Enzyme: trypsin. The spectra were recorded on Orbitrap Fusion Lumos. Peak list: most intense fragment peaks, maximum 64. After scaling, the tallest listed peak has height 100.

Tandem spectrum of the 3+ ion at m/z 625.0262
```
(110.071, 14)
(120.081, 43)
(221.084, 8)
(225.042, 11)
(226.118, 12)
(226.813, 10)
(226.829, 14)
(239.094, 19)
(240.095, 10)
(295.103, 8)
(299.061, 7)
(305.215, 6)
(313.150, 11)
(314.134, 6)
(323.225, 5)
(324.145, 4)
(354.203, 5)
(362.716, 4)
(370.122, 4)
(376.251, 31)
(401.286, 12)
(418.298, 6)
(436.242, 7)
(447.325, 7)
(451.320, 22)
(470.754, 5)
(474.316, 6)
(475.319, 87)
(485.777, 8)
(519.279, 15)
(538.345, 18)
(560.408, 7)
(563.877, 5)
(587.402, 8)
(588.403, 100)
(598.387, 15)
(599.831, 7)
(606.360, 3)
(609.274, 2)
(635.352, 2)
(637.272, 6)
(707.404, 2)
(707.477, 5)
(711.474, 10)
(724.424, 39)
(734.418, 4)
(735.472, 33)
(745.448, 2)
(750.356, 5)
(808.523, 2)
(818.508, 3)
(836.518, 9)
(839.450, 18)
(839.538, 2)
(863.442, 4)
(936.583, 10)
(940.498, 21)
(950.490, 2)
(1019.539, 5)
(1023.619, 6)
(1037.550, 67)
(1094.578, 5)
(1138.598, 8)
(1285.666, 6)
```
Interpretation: (tmtpro)-AVIFTPTDWHLLR
Confidence: very high, 99%
Runners-up: -
Formula: C83[13C]7H138N20[15N]2O21 | Backbone bonds with an ion: 10 of 12 | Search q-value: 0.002 | Cleavage: one end was not made by the enzyme
Peaks accounted for:
mz,ion
401.286,y3
538.345,y4
724.424,y5
362.716,y5++
839.450,y6
940.498,y7
470.754,y7++
1037.550,y8
519.279,y8++
1138.598,y9
1285.666,y10
376.251,b1
475.319,b2
588.403,b3
735.472,b4
836.518,b5
707.404,y5-NH3
354.203,y5-NH3++
1019.539,y8-H2O
818.508,b5-H2O
447.325,a2
560.408,a3
707.477,a4
808.523,a5
314.134,internal-PTD
324.145,internal-WH
637.272,internal-PTDWH
750.356,internal-PTDWHL
110.071,immonium H
120.081,immonium F
305.215,tag ion